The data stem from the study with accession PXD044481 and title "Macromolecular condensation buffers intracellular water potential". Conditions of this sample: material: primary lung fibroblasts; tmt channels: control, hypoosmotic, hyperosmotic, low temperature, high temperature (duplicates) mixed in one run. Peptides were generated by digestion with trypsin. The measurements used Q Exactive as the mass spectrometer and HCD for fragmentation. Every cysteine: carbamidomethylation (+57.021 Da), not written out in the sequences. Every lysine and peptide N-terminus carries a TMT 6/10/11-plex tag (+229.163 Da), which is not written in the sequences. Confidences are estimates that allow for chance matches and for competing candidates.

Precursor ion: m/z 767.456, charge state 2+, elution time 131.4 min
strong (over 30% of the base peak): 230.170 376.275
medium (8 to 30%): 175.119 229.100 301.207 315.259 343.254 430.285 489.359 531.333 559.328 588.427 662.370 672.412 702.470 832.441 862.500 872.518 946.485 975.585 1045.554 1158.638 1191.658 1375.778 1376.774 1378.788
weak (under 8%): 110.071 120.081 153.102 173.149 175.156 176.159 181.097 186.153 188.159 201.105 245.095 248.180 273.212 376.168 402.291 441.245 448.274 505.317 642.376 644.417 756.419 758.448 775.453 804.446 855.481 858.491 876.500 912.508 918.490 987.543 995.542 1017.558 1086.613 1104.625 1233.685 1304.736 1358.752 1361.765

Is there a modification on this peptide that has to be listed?
No modification to report.

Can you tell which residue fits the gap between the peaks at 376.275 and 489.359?
The gap is 113.084, which matches leucine or isoleucine (L/I), residue mass 113.084.

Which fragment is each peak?
230.170 = tag ion, 315.259 = a(1), 343.254 = b(1), 376.275 = y(1), 402.291 = a(2), 430.285 = b(2), 489.359 = y(2), 531.333 = a(3), 559.328 = b(3), 588.427 = y(3), 644.417 = a(4), 672.412 = b(4), 702.470 = y(4), 758.448 = precursor-18^2+, 804.446 = a(5), 832.441 = b(5), 862.500 = y(5), 918.490 = a(6), 946.485 = b(6), 975.585 = y(6), 1017.558 = a(7), 1045.554 = b(7), 1086.613 = y(7)-18, 1104.625 = y(7), 1158.638 = b(8), 1191.658 = y(8)

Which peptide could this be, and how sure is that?
* LSELCNVLK	99%
Likely co-fragmented peptide: AFVDLTLSPSVR, 2+, precursor 767.45. Ions: 175.119 = y(1), 448.274 = b(2), 662.370 = b(4), 775.453 = b(5), 872.518 = y(8), 876.500 = b(6), 987.543 = y(9), 1233.685 = y(11)